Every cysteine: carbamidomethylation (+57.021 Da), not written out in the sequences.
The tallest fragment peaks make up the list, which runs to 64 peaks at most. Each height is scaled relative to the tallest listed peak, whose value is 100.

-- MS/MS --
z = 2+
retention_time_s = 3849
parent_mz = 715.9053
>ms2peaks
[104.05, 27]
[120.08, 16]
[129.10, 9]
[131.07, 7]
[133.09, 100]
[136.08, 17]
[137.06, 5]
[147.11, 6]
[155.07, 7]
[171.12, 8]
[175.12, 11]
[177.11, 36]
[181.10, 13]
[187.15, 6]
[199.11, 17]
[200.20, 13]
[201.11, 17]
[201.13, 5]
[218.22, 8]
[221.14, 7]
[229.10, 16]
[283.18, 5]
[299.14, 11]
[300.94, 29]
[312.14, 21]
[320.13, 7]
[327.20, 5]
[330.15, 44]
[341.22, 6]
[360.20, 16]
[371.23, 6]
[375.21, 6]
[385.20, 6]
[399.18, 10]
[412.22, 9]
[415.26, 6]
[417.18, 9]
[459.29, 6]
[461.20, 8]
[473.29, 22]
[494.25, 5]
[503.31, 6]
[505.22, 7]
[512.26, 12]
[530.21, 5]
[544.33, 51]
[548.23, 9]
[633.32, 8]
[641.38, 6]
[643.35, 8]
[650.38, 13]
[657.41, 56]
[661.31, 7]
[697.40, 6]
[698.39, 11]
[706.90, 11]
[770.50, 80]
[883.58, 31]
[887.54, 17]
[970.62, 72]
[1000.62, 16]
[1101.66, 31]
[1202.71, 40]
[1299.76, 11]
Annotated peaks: y7 = 770.50, y9 = 970.62, y6 = 657.41, y5 = 544.33, b3 = 330.15, y11 = 1202.71, y10 = 1101.66, y8 = 883.58, imm M = 104.05, y4 = 473.29, b3-18 = 312.14, int. PT = 199.11, a2 = 201.11, y3 = 360.20, b2 = 229.10, y12^2 = 650.38, int. PT-18 = 181.10, y1 = 175.12, y12 = 1299.76, parent-18^2 = 706.90, int. PTMS = 417.18, b5 = 548.23, int. PT-28 = 171.12, int. PTMSIL = 643.35, b4 = 461.20, a6 = 633.32, int. TMS = 320.13, b6 = 661.31, y12-18^2 = 641.38, int. SI = 201.13
Proposed sequence: MPTMSILLAIANR
How sure: near certain, 99%
Monoisotopic mass: 1429.7785 Da | Explained intensity: 61% | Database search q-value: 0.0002 | Source protein: Helix-turn-helix transcriptional regulator (RAK27_11245, A0AAW9K0H0) | Protein positions: 41-53 | Protein's organism: Carnobacterium maltaromaticum | Observed mass: 1429.796 Da

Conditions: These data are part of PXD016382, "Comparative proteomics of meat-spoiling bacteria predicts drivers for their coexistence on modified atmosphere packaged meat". Experimental condition: material: bacterial cells; medium: meat simulation medium; time: exponential growth phase. The protease here was trypsin. Fragment spectra were generated by HCD and measured on Q Exactive HF-X.